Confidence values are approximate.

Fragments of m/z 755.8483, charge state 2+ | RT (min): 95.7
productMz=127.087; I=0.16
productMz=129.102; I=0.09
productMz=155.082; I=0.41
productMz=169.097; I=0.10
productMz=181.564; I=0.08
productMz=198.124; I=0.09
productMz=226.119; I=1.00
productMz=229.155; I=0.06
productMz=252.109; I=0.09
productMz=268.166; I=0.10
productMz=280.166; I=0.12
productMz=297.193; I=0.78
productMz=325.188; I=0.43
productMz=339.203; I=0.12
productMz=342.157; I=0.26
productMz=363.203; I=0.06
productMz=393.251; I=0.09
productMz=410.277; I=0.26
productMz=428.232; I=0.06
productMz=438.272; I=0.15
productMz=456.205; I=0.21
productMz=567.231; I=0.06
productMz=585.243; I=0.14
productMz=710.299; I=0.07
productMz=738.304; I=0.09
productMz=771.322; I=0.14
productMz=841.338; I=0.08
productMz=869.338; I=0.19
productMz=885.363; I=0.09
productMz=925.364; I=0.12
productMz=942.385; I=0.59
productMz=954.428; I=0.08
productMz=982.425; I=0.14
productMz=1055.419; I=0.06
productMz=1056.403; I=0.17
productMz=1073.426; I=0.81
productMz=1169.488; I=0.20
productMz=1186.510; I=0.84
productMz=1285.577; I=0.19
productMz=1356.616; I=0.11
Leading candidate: GPAVIMGNWENHW (confident)
Modified residues: none
Formula: C69H95N19O18S
Intensity explained: 83%
Ions assigned: 127.087: a2+, 155.082: b2+, 169.097: internal PA, 198.124: a3+, 226.119: b3+, 252.109: internal NH, 268.166: internal PAV, 297.193: a4+, 325.188: b4+, 342.157: y2+, 410.277: a5+, 438.272: b5+, 567.231: y4-H2O+, 585.243: y4+, 771.322: y5+, 885.363: y6+, 925.364: y7-NH3+, 942.385: y7+, 1055.419: y8-H2O+, 1056.403: y8-NH3+, 1073.426: y8+, 1169.488: y9-NH3+, 1186.510: y9+, 1285.577: y10+, 1356.616: y11+

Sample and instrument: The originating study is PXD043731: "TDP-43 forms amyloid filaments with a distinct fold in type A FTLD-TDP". Organism(s): Homo sapiens. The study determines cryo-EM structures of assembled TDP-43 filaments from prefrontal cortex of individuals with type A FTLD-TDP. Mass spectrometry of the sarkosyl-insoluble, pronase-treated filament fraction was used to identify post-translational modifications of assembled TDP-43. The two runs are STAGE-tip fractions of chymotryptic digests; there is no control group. Protease: chymotrypsin. These are HCD spectra acquired on Orbitrap Eclipse.